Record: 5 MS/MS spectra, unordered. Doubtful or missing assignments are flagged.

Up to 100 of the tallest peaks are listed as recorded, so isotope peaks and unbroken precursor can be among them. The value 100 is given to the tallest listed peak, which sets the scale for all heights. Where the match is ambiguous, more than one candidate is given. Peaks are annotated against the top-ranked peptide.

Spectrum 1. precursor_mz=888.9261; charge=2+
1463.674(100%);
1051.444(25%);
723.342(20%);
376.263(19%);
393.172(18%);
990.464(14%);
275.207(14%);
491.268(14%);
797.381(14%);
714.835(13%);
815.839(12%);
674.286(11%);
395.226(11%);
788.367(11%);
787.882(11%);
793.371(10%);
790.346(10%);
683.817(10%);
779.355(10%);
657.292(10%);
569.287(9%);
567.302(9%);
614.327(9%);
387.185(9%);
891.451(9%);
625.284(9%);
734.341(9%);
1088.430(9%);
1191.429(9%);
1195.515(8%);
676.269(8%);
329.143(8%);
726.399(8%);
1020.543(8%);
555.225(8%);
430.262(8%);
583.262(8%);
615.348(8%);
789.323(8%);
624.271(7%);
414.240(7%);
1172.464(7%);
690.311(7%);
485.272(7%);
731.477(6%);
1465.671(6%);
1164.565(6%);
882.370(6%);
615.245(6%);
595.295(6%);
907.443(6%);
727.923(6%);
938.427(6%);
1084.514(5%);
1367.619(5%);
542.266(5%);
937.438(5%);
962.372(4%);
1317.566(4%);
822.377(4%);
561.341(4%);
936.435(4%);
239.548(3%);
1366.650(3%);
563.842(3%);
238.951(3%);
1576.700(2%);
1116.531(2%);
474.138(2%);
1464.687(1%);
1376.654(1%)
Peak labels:
m/z 1463.674: y13
m/z 1051.444: y9
m/z 723.342: y13-H2O++
m/z 376.263: y3
m/z 275.207: y2
m/z 788.367: y14-NH3++
m/z 683.817: y12++
m/z 726.399: b7
m/z 595.295: b6-H2O
m/z 938.427: b9-NH3
m/z 1084.514: b10
m/z 822.377: y7
m/z 936.435: y8
m/z 1366.650: y12
m/z 1464.687: y13 iso1
Likeliest peptide: ALEPTTLDNEDSDTKK (confident)
PTMs: none
Molecular formula: C73H121N19O32
Precursor mass error: -2.7 ppm
Protein match: Excitatory amino acid transporter 3 (Slc1a1, P51906)
Taxon: Mus musculus
Residues the ladder does not order: A1-E3, T5-L7, D11-D13

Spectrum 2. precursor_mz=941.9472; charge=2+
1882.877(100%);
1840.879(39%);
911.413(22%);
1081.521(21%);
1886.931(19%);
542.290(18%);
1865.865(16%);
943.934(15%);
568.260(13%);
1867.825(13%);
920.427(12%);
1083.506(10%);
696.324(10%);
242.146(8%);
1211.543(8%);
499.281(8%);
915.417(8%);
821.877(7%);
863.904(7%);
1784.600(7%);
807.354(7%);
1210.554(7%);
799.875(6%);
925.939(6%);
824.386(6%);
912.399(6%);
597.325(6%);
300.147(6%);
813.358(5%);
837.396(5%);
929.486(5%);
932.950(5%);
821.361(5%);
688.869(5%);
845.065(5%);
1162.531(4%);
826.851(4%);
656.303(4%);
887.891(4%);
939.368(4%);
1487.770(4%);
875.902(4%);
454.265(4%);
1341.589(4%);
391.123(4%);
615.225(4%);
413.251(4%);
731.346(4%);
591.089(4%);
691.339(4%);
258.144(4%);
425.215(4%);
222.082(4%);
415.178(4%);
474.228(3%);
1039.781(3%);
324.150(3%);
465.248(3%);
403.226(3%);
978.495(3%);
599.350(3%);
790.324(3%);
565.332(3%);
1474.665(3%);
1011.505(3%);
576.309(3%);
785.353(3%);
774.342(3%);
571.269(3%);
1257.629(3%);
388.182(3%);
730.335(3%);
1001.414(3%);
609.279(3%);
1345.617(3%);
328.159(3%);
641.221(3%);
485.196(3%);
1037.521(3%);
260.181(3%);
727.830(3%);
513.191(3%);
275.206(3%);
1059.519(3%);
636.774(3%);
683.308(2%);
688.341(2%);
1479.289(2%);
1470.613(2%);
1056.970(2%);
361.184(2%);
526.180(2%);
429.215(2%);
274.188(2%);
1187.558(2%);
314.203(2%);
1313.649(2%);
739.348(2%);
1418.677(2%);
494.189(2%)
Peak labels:
m/z 1882.877: prec
m/z 911.413: y7
m/z 1081.521: y9
m/z 542.290: b4
m/z 568.260: y4
m/z 696.324: y5
m/z 242.146: b2
m/z 807.354: y6-NH3
m/z 1210.554: y10
m/z 824.386: y6
m/z 932.950: prec-H2O++
m/z 821.361: y13++
m/z 656.303: b5-NH3
m/z 1341.589: y11
m/z 413.251: b3
m/z 731.346: b12-NH3++
m/z 258.144: y2-H2O
m/z 785.353: b6-NH3
m/z 1059.519: b9
m/z 1470.613: y12
m/z 1187.558: b10
Likeliest peptide: LQK(+43.01)EMEGLSQQYEEK (fairly confident)
PTMs: carbamylation on K3
Molecular formula: C79H127N21O30S
Precursor mass error: +1.1 ppm
Protein match: Myosin-11 (Myh11, O08638)
Taxon: Mus musculus
Residues the ladder does not order: L1-Q2, G7-L8, Y12-K15

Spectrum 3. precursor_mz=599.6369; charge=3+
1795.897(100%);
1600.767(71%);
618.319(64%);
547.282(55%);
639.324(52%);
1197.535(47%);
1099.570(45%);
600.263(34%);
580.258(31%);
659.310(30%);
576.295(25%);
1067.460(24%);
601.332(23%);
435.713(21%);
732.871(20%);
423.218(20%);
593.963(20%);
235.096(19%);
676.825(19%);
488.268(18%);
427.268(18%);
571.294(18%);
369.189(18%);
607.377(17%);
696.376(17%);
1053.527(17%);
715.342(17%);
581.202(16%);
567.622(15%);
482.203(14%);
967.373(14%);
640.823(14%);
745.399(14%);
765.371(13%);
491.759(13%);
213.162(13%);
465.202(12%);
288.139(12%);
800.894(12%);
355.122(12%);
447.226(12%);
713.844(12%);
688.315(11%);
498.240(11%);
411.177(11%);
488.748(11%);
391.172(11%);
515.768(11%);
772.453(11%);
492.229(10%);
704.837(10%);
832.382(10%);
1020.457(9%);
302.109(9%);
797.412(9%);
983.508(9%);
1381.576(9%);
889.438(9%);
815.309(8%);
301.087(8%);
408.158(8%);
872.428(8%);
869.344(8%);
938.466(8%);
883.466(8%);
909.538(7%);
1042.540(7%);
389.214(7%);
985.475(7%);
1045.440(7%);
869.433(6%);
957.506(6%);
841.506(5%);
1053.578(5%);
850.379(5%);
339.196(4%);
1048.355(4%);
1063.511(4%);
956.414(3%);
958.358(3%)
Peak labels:
m/z 1600.767: y15
m/z 618.319: y6
m/z 547.282: y5
m/z 639.324: y13++
m/z 593.963: prec-NH3+++
m/z 369.189: y7-H2O++
m/z 1053.527: y11
m/z 491.759: y10++
m/z 800.894: y15++
m/z 411.177: int(WHS)
m/z 704.837: b14++
m/z 1042.540: b10
m/z 389.214: y3
m/z 869.433: y9
Likeliest peptide: PVHWHSALGGHATGVDR (confident)
PTMs: none
Molecular formula: C79H117N27O22
Precursor mass error: +1.2 ppm
Protein match: SEC23-interacting protein (Sec23ip, Q6NZC7)
Taxon: Mus musculus
Residues the ladder does not order: P1-V2, H3-W4, H5-S6, T13-G14, V15-R17

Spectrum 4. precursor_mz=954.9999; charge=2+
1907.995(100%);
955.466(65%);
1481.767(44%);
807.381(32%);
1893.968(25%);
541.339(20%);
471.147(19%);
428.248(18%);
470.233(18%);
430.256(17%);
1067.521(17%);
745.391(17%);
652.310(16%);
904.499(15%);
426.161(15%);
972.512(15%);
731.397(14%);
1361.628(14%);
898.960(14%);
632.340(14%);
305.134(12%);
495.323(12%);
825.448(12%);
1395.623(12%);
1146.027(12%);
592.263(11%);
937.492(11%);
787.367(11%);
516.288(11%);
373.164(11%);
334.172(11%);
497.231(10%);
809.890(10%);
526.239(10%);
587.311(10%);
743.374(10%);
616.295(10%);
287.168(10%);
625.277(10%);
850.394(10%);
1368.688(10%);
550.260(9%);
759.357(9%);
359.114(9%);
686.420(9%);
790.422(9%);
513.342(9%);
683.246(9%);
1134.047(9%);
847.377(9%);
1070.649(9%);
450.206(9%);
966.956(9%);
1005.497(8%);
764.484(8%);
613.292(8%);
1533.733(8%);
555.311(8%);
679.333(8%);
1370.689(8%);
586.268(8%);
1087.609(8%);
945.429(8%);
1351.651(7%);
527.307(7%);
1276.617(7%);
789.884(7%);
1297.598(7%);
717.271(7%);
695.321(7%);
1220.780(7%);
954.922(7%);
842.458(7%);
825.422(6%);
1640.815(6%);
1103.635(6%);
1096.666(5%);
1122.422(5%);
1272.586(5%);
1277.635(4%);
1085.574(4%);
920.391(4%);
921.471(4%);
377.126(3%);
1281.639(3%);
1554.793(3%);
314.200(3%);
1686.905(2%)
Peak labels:
m/z 1481.767: y13
m/z 807.381: y7
m/z 541.339: b5
m/z 428.248: b4
m/z 1067.521: y9
m/z 972.512: b9-NH3
m/z 825.448: b8-NH3
m/z 1368.688: y12
m/z 1351.651: y12-NH3
m/z 789.884: y14-NH3++
m/z 842.458: b8
m/z 1085.574: b10-NH3
m/z 314.200: b3
Likeliest peptide: LLSNIN(+0.98)SVFLTNTNTEK (doubtful)

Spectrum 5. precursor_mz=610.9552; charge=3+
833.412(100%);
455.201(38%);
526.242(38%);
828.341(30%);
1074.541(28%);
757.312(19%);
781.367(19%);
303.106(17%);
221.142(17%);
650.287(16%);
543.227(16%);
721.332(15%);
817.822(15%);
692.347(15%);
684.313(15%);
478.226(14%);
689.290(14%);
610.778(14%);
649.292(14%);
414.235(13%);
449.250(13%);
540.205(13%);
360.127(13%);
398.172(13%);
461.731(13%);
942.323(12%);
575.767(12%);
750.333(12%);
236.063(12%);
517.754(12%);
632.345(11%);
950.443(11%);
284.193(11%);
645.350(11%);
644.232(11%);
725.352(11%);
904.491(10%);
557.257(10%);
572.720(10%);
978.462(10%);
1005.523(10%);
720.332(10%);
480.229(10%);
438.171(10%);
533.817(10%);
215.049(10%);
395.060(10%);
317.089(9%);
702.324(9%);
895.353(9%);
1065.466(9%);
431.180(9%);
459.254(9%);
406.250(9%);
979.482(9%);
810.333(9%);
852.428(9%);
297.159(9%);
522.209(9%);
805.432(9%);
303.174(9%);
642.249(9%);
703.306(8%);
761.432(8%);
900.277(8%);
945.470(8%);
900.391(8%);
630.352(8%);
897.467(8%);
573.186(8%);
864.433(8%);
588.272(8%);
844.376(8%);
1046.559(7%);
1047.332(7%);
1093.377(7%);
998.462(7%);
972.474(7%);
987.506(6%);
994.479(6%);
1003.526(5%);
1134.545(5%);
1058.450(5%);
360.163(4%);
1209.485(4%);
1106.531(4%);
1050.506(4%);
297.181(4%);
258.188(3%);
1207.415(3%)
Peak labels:
m/z 833.412: b8
m/z 455.201: y5
m/z 526.242: y6
m/z 828.341: y9
m/z 1074.541: b11
m/z 757.312: y8
m/z 649.292: b6
m/z 398.172: y4
m/z 720.332: b7
m/z 438.171: y5-NH3
m/z 702.324: b7-H2O
m/z 703.306: b7-NH3
m/z 1046.559: a11
m/z 998.462: y11
m/z 1003.526: b10
Likeliest peptide: KDGGQYALVAAC(+57.02)AAGGQGH (fairly confident)
PTMs: carbamidomethylation on C12
Molecular formula: C76H119N25O26S
Precursor mass error: -2.2 ppm
Protein match: Trifunctional enzyme subunit beta, mitochondrial (Hadhb, Q99JY0)
Taxon: Mus musculus
Residues the ladder does not order: K1-Y6, V9-A10, C12-A13, G16-H19

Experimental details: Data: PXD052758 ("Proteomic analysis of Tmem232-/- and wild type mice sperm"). Species: Mus musculus. Proteins were subjected to digestion with trypsin. What were the spectra measured on? timsTOF Pro. These are deconvoluted peaks, so an ion of higher charge, the precursor included, can appear at its 1+ m/z.